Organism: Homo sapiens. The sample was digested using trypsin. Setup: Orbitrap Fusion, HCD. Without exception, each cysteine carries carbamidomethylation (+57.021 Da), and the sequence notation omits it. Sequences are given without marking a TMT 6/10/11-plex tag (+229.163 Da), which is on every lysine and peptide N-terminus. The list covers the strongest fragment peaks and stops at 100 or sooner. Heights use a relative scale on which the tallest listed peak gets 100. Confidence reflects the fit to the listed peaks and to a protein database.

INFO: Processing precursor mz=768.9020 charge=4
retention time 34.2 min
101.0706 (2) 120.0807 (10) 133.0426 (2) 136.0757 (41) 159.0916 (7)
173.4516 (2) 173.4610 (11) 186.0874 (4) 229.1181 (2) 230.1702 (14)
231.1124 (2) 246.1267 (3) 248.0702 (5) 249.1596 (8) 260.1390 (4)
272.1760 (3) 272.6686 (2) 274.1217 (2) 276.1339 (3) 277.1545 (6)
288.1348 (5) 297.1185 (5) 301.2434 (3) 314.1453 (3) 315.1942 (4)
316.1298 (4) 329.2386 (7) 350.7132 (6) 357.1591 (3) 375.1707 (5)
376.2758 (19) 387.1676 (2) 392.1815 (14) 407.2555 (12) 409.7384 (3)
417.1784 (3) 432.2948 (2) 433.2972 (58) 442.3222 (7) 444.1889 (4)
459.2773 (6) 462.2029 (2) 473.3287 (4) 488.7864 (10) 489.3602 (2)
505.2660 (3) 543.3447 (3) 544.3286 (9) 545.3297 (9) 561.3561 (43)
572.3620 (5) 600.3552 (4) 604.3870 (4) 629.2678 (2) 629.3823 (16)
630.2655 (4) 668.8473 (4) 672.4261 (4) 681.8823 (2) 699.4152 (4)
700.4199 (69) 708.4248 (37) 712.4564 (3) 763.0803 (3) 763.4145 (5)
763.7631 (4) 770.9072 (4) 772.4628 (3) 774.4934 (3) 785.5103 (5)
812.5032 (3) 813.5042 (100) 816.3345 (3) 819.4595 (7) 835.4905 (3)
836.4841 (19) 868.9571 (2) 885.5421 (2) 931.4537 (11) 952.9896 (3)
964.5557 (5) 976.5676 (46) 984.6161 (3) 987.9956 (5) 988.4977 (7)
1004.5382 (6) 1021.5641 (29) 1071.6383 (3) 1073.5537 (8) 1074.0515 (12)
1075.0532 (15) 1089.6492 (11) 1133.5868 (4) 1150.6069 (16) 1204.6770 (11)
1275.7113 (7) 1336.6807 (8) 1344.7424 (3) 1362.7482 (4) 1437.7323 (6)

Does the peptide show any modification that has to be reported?
Negative.

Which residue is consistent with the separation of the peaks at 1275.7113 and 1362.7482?
The residue matching the gap of 87.0369 is serine (S), residue mass 87.0320.

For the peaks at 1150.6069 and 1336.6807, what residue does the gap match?
Gap: 186.0738 | Match: tryptophan (W) | Residue mass: 186.0793

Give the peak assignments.
b6	813.50
b5	700.42
y2	433.30
b7	976.57
y3	561.36
Y immonium	136.08
y4	708.42
y7	1021.56
y1	376.28
y5	836.48
b4	629.38
y8	1150.61
intact tag	230.17
int YID	392.18
b9	1204.68
b8	1089.65
F immonium	120.08
y3-NH3	544.33
y9	1336.68
int IY-CO	249.16
W immonium	159.09
y5-NH3	819.46
b10	1275.71
y7-NH3	1004.54
y10	1437.73
b2	459.28
int IY	277.15
int TW	288.13
b3	572.36
a6	785.51
int SC	248.07
int CLT	375.17
int GQ	186.09
int TW-CO	260.14
a5	672.43
y9^2	668.85
y8-NH3	1133.59
b11	1362.75
int WE	316.13
int IYID	505.27
b11-H2O	1344.74
int QF	276.13
int CLT-H2O	357.16
int GQQ	314.15
int CL-CO	246.13
b8-H2O	1071.64
int TWE	417.18
y3-H2O	543.34
C(cam) immonium	133.04
int ID	229.12
int SCLT	462.20
int CL	274.12
y3-NH3^2	272.67
Q immonium	101.07

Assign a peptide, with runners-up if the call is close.
TQLGAIYIDASCLTWEGQQFQGK
P(correct): 99%
Other candidates: -

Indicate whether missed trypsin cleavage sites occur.
No missed cleavages.

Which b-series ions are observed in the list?
b2, b3, b4, b5, b6, b7, b8, b9, b10 and b11.

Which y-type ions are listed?
y1, y2, y3, y4, y5, y7, y8, y9 and y10.

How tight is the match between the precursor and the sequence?
m/z calculated: 768.9021. Resulting error: -0.1 ppm.